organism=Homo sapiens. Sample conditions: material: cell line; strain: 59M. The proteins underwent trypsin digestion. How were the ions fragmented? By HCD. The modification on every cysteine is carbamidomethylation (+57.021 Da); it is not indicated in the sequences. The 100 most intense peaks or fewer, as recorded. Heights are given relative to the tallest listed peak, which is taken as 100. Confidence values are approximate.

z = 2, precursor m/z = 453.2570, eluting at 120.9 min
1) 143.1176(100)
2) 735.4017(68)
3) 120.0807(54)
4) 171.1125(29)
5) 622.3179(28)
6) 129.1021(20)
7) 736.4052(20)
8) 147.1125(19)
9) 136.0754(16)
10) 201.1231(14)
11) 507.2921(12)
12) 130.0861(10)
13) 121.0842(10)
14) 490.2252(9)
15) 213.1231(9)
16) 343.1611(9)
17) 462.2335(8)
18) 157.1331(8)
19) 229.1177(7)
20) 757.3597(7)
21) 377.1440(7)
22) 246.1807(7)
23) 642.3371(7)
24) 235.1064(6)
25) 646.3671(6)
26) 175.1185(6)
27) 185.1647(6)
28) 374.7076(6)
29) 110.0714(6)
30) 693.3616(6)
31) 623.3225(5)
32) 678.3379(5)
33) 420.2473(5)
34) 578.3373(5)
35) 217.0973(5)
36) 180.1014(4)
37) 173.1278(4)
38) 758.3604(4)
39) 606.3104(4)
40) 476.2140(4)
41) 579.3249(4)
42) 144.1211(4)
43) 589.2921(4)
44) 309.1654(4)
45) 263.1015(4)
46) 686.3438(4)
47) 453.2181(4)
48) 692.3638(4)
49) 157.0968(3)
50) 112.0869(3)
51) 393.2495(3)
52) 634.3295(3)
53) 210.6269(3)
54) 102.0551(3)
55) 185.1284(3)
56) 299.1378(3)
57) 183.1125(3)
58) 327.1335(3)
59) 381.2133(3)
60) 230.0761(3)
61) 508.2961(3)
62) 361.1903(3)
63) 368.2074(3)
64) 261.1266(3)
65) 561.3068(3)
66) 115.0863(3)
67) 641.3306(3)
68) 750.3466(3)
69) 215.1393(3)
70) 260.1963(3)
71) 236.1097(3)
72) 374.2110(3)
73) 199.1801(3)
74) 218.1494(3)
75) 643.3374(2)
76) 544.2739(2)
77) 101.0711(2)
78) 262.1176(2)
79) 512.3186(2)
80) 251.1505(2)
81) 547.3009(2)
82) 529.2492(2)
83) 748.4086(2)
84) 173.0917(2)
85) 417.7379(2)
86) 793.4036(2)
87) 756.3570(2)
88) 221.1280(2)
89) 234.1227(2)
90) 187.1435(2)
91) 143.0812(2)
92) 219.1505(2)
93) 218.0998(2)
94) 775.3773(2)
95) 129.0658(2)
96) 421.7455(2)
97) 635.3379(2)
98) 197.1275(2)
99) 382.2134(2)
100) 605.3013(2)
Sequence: AVIDNFVK 99%
Molecular formula: C42H68N10O12 | Calculated monoisotopic mass: 904.5018 Da | Matched intensity: 63% | Protein match: Probable ATP-dependent RNA helicase DDX43 (DDX43, Q9NXZ2) | Residues: 126-133 | Order not shown by the fragments: none
Fragment matches:
143.1176	a(2)
735.4017	y(6)
120.0807	immonium F
171.1125	b(2)
622.3179	y(5)
129.1021	y(1)-18
736.4052	y(6) M+1
147.1125	y(1)
201.1231	int(ID-28)
507.2921	y(4)
130.0861	y(1)-17
121.0842	immonium F M+1
490.2252	int(IDNF)
343.1611	int(IDN)
229.1177	int(ID)
377.1440	int(DNF)
246.1807	y(2)
623.3225	y(5) M+1
476.2140	int(DNFV)
144.1211	a(2) M+1
393.2495	y(3)
381.2133	b(4)-18
230.0761	int(DN)
508.2961	y(4) M+1
368.2074	y(6)^2
262.1176	int(NF)
417.7379	y(7)^2
234.1227	int(NF-28)